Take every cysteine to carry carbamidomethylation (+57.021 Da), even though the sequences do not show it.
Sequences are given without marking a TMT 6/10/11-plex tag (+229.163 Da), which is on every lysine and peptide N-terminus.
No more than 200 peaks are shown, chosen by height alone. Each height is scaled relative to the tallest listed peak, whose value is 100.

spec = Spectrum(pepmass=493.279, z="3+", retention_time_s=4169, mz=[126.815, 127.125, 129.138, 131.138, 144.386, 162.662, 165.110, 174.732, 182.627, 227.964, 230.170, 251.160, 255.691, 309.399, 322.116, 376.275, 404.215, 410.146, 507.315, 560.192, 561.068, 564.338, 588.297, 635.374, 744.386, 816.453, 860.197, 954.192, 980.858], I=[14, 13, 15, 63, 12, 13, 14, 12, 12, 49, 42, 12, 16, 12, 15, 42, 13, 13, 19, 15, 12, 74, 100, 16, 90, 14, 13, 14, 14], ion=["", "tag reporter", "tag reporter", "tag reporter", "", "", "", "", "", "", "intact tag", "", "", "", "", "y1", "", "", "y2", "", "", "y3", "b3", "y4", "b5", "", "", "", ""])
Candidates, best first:
1) GWDVGVAGMK (prob. 99%)
Modifications: only the fixed ones
Formula: C61[13C]8H110N14[15N]2O17S
Theoretical neutral mass: 1476.8165 Da
Matched intensity: 62%
Source protein: 39 kDa FK506-binding nuclear protein (Fkbp39, P54397)
Position in protein: 308-317
Precursor neutral mass: 1476.815 Da

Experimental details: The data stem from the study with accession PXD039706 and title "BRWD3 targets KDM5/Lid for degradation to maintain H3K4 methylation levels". Sample source (organism): Drosophila melanogaster. Sample details: material: embryos; time: 18-24 h after egg laying; extract: anti-HA immunoprecipitation; mixed conditions: BRWD3-HA IP and Oregon-R control IP, 3 replicates each. Protease used: trypsin. Run on Orbitrap Fusion, fragmented with HCD.